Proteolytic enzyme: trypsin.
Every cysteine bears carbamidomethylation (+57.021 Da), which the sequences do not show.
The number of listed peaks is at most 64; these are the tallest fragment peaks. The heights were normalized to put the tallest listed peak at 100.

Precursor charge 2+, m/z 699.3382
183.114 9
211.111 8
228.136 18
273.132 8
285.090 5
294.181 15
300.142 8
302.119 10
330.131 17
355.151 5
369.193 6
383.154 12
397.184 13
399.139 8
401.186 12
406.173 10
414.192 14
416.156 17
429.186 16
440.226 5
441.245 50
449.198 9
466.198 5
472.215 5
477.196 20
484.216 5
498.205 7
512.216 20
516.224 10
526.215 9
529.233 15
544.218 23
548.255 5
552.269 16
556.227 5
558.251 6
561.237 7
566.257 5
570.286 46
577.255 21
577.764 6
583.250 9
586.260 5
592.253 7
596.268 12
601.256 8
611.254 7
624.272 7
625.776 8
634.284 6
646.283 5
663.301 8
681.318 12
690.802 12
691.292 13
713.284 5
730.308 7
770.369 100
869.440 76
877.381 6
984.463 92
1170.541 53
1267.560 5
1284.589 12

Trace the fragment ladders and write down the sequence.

The precursor at m/z 699.3382, charge 2+, has a neutral mass of 1396.662 Da.

In the y series, reading runs from the C-terminus and begins at water plus a proton (19.018):
y2 294.181: +275.163 = a gap consistent with F + K
y3 441.245: +147.064 = F
y4 570.286: +129.041 = E
y6 770.369: +200.083 = a gap consistent with A + E
y7 869.440: +99.071 = V
y8 984.463: +115.023 = D
y9 1170.541: +186.078 = W
y10 1284.589: +114.048 = N
Between the last y ion and the whole peptide (MH+): 113.08 = L/I

The b series is read from the N-terminus and starts from a proton (1.007):
b2 228.136: +227.129 = a gap consistent with A + R, or L/I + N, or Q + V
b4 529.233: +301.097 = a gap consistent with D + W

Sequence with mass gaps: LNWDV{200.083}EF{275.163}. L is written for L/I.

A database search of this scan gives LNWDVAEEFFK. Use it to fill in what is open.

The gap of 200.083 is AE, calculated 200.080.
The gap of 275.163 is FK, calculated 275.163.
Whole peptide: calculated 1396.666 Da, measured 1396.662.

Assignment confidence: near certain
Peak identities:
211.111,b2-NH3
228.136,b2
294.181,y2
397.184,b3-NH3
416.156,int. NWD
441.245,y3
472.215,int. WDVA
477.196,int. AEEF
484.216,y8-NH3++
512.216,b4-NH3
529.233,b4
570.286,y4
577.255,y9-NH3++
634.284,y10-NH3++
681.318,y5-H2O
770.369,y6
869.440,y7
984.463,y8
1170.541,y9
1267.560,y10-NH3
1284.589,y10